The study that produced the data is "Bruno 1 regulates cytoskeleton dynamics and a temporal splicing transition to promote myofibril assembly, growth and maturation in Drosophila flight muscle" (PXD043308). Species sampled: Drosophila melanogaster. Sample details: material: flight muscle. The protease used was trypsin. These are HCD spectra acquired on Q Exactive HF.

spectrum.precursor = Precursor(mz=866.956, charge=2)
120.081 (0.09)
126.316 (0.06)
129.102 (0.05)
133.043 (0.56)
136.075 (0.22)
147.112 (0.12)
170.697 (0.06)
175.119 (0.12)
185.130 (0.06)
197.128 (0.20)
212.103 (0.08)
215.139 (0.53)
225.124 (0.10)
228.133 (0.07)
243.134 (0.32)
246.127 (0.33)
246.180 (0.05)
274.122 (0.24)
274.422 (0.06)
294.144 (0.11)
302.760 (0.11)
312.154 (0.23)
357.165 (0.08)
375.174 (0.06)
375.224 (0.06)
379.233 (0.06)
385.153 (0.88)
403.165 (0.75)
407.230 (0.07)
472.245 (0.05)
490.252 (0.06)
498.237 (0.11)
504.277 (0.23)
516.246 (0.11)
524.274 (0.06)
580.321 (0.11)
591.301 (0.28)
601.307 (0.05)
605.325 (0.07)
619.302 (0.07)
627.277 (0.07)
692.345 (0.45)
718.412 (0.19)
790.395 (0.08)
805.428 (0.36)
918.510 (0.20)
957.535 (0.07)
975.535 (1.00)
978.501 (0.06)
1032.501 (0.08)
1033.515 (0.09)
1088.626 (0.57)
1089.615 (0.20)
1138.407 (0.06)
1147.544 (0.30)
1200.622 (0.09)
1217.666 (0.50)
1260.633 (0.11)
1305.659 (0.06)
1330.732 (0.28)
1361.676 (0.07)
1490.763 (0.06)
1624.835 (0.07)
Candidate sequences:
* ELC[+57.0215]IELGLITTDEVK	very strong, 99%
Modifications: carbamidomethylation on C3
Chemical formula: C75H129N17O27S
Theoretical neutral mass: 1731.8965 Da
Bond coverage: 13 of 14
Fragment annotation: y(9) 975.535, b(3)-H2O 385.153, b(3) 403.165, y(10) 1088.626, imm C(cam) 133.043, a(2) 215.139, y(11) 1217.666, y(6) 692.345, y(7) 805.428, LC[+57.0215]-CO internal 246.127, b(2) 243.134, y(5) 591.301, y(12) 1330.732, LC[+57.0215] internal 274.122, y(8) 918.510, y(1) 147.112, b(4)-H2O 498.237, b(4) 516.246, b(2)-H2O 225.124, y(11)-NH3 1200.622, y(9)-H2O 957.535, b(5)-H2O 627.277, y(3) 375.224, y(4) 490.252, a(3) 375.174, y(13) 1490.763, y(4)-H2O 472.245, y(1)-H2O 129.102, y(2) 246.180